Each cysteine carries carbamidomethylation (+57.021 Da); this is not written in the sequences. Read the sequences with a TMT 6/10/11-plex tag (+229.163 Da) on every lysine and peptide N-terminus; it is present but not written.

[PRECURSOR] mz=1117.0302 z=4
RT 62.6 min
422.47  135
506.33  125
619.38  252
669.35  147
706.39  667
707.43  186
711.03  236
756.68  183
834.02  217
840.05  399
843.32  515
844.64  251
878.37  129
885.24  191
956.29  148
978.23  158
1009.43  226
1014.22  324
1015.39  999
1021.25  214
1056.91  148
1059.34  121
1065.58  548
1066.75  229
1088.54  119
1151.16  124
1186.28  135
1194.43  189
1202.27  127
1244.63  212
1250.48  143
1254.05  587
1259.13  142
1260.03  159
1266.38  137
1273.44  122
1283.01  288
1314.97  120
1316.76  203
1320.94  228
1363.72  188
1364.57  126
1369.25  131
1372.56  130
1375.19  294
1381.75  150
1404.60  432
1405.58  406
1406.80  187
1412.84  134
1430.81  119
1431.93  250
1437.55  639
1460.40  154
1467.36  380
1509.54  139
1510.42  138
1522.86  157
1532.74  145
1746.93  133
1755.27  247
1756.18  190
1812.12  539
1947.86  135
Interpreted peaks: 619.38: y3; 706.39: y4; 843.32: y5; 422.47: y5++; 1065.58: y15++; 1259.13: y18++; 840.05: y18+++; 1316.76: y19++; 878.37: y19+++; 978.23: y22+++; 1059.34: y24+++; 1088.54: y25+++; 1151.16: y27+++; 506.33: b2; 669.35: b3; 1404.60: b10; 1532.74: b11; 1947.86: b15; 1509.54: b22++; 1755.27: b27++; 1363.72: b32+++; 707.43: y4 iso1; 1405.58: b10 iso1
Proposed sequence: IYYSEETSSDQGNEDEEEPKEVSSSTELHSNEK via the M+1 peak 0.75; or IYYSEETSSDQGN(deam)EDEEEPKEVSSSTELHSNEK 0.15; or anything else 0.10
Organism: Homo sapiens | Measured neutral mass: 4464.092 Da (M+1 peak)

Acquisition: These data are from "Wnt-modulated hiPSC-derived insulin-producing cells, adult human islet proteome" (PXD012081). Sample: Homo sapiens. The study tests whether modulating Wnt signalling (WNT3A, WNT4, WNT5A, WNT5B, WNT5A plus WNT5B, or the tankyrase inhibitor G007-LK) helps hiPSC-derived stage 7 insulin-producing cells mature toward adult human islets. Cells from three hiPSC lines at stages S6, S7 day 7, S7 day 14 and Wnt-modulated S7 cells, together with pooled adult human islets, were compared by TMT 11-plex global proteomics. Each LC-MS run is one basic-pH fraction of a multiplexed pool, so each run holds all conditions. Sample conditions: run type: fraction series; material: hiPSC-derived pancreatic endocrine cells and adult pancreatic islets (mixed in TMT pool); extract: basic pH reversed-phase peptide fraction. Protein digestion was performed with trypsin. Precursors were fragmented using CID; instrument: Orbitrap Fusion. Expect fragment mass errors of up to 0.5 m/z.